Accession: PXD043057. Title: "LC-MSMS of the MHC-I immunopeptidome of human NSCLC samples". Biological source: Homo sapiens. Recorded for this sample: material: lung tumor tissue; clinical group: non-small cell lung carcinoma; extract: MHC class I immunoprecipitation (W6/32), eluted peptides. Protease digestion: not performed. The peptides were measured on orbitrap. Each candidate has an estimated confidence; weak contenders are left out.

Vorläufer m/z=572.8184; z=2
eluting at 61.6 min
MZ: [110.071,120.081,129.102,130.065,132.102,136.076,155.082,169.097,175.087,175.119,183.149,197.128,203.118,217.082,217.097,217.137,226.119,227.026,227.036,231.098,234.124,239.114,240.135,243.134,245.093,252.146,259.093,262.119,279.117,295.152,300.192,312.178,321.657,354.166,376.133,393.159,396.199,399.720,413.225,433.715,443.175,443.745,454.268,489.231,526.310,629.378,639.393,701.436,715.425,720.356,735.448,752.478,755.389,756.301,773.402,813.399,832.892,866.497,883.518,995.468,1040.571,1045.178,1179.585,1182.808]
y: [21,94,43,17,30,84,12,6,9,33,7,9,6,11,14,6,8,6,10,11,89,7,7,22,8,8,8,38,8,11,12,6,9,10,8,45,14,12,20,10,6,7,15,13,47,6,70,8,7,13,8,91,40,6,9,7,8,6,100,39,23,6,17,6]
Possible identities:
#1 NFMLIITHR, probability 99%
Formula: C52H85N15O12S | Monoisotopic mass: 1143.6223 Da | Matched intensity: 54% | Cleavages seen: 7 of 8 | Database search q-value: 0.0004 | Species: Homo sapiens | Residues the ladder does not order: N1-F2
Fragment matches:
| m/z | ion |
|---|---|
| 110.07 | Imm-H |
| 120.08 | Imm-F |
| 175.12 | y1 |
| 234.12 | a2 |
| 239.11 | internal-TH |
| 245.09 | b2-NH3 |
| 262.12 | b2 |
| 279.12 | internal-FM |
| 295.15 | y2-NH3 |
| 312.18 | y2 |
| 376.13 | b3-NH3 |
| 393.16 | b3 |
| 396.20 | y3-NH3 |
| 413.23 | y3 |
| 526.31 | y4 |
| 639.39 | y5 |
| 735.45 | y6-NH3 |
| 752.48 | y6 |
| 866.50 | y7-NH3 |
| 883.52 | y7 |